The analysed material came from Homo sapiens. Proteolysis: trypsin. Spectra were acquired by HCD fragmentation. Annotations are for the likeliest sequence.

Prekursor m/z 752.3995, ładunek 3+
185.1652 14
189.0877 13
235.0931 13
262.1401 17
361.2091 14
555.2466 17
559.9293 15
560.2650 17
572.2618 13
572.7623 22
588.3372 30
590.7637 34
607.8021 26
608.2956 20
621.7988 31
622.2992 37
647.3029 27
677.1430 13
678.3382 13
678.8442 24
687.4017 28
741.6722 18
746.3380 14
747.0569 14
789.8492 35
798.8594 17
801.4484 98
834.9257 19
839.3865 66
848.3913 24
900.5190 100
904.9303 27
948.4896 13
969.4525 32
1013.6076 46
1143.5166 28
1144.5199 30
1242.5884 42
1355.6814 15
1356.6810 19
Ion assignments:
y8	900.5190
y7	801.4484
y9	1013.6076
b11	1242.5884
b11 2+ M+1	622.2992
b11 2+	621.7988
b10 M+1	1144.5199
y5	588.3372
b10	1143.5166
y6	687.4017
b12 M+1	1356.6810
y2	262.1401
b12	1355.6814
y3	361.2091
b10 2+	572.2618
b12 2+	678.3382
Proposed peptides:
* DKGVLQEEEDVLVNVNLVDK: 90%
PTMs: none | Theoretical neutral mass: 2254.1693 Da | Matched intensity: 51% | Bonds covered: 8 of 19 | Protein match: U4/U6.U5 tri-snRNP-associated protein 1 (SART1, O43290) | Residues: 278-297 | Organism: Homo sapiens | Measured neutral mass: 2254.177 Da | Residues the ladder does not order: D1-D10, N16-L17, D19-K20